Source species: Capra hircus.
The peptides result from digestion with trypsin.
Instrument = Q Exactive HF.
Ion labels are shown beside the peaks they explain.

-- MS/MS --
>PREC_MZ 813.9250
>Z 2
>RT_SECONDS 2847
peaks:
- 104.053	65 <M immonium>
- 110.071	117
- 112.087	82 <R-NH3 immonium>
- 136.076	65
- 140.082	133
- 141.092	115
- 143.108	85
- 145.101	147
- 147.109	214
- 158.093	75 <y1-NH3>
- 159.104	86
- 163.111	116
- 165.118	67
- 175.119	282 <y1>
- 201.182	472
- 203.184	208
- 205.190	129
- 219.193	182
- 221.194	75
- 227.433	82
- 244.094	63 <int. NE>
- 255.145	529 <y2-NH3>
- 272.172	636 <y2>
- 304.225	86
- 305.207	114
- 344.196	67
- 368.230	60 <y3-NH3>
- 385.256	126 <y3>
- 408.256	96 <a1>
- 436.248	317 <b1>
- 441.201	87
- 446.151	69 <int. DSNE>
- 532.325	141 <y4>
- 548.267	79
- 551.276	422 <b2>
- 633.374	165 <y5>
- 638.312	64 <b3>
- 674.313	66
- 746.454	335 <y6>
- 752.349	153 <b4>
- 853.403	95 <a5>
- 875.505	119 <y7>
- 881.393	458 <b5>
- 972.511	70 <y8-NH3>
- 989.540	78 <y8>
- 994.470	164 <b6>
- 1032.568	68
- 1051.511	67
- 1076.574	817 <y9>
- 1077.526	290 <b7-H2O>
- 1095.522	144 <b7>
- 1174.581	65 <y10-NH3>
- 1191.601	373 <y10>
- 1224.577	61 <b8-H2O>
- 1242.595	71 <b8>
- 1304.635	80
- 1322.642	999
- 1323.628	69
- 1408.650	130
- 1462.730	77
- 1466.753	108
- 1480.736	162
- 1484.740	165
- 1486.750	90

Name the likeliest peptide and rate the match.
  [iTRAQ8plex]-MDSNELTFIPR - 99%

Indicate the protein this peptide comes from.
Immunoglobulin superfamily containing leucine-rich repeat protein (ISLR, A0A8C2P6L3), residues 129 to 139.